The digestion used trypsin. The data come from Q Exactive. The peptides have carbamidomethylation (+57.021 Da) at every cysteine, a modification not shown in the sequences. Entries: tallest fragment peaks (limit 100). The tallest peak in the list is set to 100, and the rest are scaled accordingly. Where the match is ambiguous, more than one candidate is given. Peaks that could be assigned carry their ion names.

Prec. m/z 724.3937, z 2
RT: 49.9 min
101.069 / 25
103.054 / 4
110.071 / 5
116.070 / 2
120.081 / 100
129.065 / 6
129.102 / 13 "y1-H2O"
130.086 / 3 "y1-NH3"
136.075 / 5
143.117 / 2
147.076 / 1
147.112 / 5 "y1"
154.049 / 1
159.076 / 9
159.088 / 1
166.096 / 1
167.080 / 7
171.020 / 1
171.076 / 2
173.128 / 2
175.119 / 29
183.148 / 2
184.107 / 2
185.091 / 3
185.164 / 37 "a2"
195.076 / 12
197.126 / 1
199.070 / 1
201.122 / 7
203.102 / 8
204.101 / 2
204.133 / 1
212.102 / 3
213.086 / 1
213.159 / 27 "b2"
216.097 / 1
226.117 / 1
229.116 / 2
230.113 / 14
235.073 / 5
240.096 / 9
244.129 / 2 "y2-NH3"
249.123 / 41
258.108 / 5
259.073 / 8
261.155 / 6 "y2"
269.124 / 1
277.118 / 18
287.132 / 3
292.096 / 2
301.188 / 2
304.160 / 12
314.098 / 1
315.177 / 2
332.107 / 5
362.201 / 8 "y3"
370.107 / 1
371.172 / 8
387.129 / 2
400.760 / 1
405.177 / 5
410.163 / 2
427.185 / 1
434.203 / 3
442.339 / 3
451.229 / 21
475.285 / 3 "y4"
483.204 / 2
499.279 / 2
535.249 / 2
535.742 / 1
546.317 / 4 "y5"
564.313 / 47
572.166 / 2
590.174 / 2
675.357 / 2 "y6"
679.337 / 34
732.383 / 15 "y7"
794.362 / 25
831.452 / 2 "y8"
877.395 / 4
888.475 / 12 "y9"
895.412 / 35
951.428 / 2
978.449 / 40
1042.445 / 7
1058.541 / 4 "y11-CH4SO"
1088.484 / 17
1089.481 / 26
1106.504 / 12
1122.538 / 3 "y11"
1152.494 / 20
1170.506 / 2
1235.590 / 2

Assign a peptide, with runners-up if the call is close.
1. IVLSM(ox)GVGEALTNK, very high, 99%

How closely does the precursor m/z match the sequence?
m/z calculated: 724.3949. Resulting error: -1.6 ppm.

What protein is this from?
Large ribosomal subunit protein uL5 (rplE, A0A0B7GX58, Treponema phagedenis), residues 38 to 51 (not unique: other genes encoding it, 1).

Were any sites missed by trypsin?
No site was missed.

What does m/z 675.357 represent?
For m/z 675.357, the assignment is y6: the last 6 residues (EALTNK), charge 1+.